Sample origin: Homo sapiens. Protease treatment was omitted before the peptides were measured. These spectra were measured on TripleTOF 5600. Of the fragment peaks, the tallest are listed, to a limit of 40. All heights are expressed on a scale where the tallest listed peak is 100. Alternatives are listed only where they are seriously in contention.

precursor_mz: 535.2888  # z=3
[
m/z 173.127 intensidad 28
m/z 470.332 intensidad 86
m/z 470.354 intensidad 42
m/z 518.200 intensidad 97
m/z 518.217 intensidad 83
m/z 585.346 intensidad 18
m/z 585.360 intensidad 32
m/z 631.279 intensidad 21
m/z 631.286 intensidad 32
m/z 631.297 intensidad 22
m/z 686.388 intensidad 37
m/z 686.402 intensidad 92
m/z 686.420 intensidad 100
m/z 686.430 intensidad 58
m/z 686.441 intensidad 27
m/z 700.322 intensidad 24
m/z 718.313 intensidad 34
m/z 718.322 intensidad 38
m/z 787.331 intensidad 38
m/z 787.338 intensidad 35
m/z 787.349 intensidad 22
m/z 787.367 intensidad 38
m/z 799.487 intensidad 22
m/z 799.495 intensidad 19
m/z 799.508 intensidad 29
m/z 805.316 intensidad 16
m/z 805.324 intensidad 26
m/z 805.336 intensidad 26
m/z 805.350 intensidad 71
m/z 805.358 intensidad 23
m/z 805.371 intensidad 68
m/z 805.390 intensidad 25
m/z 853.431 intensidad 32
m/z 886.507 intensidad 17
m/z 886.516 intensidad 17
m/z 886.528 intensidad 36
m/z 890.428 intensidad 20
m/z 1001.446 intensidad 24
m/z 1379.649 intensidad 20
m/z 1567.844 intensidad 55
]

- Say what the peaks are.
  470.332 y4+, 585.360 y5+, 686.402 y6+, 799.495 y7+, 886.528 y8+, 518.200 b4+, 631.286 b5+, 718.322 b6+, 805.350 b7+, 700.322 b6-H2O+, 787.338 b7-H2O+, 1001.446 b9-H2O+

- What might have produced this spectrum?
  DRMDLSSITDPLIK
Assignment confidence: confident

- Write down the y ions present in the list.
  y4, y5, y6, y7 and y8.

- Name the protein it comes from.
  WD repeat- and FYVE domain-containing protein 4 (WDFY4, Q6ZS81), residues 2783 to 2796.

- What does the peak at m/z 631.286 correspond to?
  m/z 631.286, ion b5+, the first 5 residues (DRMDL), charge 1+.

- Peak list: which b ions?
  b4, b5, b6 and b7.